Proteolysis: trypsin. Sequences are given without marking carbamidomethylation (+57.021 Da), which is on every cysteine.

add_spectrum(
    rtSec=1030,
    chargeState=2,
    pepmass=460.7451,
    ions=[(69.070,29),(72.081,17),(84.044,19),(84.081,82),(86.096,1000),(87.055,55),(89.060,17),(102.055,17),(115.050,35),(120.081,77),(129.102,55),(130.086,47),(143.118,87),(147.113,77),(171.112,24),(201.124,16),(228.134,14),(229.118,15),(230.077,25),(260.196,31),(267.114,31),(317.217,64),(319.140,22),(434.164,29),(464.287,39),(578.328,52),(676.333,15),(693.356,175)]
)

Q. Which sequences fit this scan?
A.
1) GGIDNFGLK (confidence 99%)

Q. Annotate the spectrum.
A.
- 84.08: imm K-17
- 86.10: imm L/I
- 87.06: a2
- 115.05: b2
- 120.08: imm F
- 129.10: y1-18
- 130.09: y1-17
- 143.12: int GI-28
- 147.11: y1
- 171.11: int GI
- 201.12: int ID-28
- 228.13: b3
- 229.12: int ID
- 230.08: int DN
- 260.20: y2
- 317.22: y3
- 319.14: int NFG
- 434.16: int DNFG
- 464.29: y4
- 578.33: y5
- 676.33: y6-17
- 693.36: y6

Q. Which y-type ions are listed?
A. y1, y2, y3, y4, y5 and y6.

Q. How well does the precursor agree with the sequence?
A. The theoretical m/z is 460.7454, which gives an error of -0.7 ppm.

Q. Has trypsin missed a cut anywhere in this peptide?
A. None present.